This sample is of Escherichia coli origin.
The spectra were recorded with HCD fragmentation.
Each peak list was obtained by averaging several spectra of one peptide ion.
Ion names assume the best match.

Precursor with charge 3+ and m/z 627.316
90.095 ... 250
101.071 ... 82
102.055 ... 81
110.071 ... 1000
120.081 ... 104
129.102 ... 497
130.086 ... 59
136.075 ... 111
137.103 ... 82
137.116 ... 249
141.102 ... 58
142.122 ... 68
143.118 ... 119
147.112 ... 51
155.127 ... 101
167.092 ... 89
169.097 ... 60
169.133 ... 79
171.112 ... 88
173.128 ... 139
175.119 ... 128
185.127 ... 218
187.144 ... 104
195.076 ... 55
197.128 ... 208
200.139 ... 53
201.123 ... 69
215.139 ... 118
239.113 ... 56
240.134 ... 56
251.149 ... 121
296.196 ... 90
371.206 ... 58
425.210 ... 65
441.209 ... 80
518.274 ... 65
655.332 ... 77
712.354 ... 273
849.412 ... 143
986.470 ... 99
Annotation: 185.127 y1; 371.206 y2; 518.274 y3; 655.332 y4; 712.354 y5; 849.412 y6; 425.210 y6 2+; 986.470 y7; 215.139 b2; 197.128 b2-H2O; 296.196 b3-H2O; 187.144 a2; 173.128 int(TV-CO); 201.123 int(TV); 239.113 int(HT); 251.149 int(LH); 110.071 imm. H; 120.081 imm. F
Top candidate: ITVLHTNDHHGHFWR[Label:13C(6)15N(4)]
Confidence in the match: firm, 99%
Modified residues: a heavy SILAC label on R15 | Calculated monoisotopic mass: 1878.9266 Da | Explained intensity: 55% | Backbone bonds with an ion: 8 of 14 | Protein: Protein UshA (ushA, P07024) | Location: 34-48 | Species: Escherichia coli